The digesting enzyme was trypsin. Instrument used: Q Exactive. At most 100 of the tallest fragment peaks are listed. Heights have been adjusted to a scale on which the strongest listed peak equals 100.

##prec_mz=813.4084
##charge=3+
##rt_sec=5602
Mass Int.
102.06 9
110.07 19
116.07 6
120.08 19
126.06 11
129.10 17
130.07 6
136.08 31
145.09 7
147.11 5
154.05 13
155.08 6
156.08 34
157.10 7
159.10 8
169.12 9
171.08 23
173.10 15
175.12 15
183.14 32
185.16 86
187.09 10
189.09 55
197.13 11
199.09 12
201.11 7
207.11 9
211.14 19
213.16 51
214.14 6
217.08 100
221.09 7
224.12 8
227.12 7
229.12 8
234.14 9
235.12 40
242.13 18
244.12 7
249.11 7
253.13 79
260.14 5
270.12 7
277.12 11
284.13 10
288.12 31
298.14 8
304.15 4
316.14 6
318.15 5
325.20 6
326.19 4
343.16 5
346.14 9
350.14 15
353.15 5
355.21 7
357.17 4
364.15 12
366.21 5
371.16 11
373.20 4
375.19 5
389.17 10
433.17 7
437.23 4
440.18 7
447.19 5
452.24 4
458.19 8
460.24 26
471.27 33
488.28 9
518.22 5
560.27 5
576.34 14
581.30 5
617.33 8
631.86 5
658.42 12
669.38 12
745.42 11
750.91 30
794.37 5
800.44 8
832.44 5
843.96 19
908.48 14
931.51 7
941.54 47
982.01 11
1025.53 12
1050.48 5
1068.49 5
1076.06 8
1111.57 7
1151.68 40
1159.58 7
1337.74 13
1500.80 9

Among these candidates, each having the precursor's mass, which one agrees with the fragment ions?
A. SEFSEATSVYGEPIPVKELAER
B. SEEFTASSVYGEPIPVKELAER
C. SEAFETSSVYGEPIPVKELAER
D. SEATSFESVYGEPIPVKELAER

Option D.

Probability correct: 0.99
Fragment ions:
217.08 → b2
189.09 → a2
941.54 → y8
1151.68 → y10
471.27 → y8++
288.12 → b3
136.08 → Imm-Y
750.91 → y13++
120.08 → Imm-F
843.96 → y15++
211.14 → int PI
175.12 → y1
576.34 → y10++
908.48 → y16++
1337.74 → y12
364.15 → int SFE
669.38 → y12++
1025.53 → y18++
745.42 → y6
982.01 → y17++
197.13 → int PV
371.16 → b4-H2O
284.13 → int GEP
389.17 → b4
488.28 → y4
102.06 → Imm-E
1500.80 → y13
617.33 → y5
1076.06 → y19++
458.19 → b5-H2O
800.44 → y14++
221.09 → int YG
1111.57 → y20++
631.86 → y11-H2O++
447.19 → int YGEP